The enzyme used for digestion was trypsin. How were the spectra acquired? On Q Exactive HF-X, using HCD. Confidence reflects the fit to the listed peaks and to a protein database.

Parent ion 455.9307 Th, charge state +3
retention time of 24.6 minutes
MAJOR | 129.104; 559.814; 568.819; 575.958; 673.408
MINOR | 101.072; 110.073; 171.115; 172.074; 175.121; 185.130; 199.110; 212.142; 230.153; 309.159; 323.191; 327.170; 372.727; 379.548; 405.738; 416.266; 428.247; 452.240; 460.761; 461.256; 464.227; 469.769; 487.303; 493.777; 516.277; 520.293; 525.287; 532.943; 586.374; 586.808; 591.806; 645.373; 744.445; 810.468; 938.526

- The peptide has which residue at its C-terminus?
  Arginine, R.

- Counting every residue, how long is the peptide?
  Residues: 12.

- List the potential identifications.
  TKPTQHSVAQLR 0.99

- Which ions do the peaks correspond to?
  {"imm. Q": 101.072, "imm. H": 110.073, "internal VA": 171.115, "y1": 175.121, "internal PT": 199.110, "b2-H2O": 212.142, "b2": 230.153, "internal PTQ-H2O": 309.159, "internal PTQ": 327.170, "y10+++": 379.548, "y7++": 405.738, "y3": 416.266, "y8-H2O++": 460.761, "y8-NH3++": 461.256, "internal PTQH": 464.227, "y8++": 469.769, "y4": 487.303, "y9++": 520.293, "y10-H2O++": 559.814, "y10++": 568.819, "y5": 586.374, "y6": 673.408, "y7": 810.468, "y8": 938.526}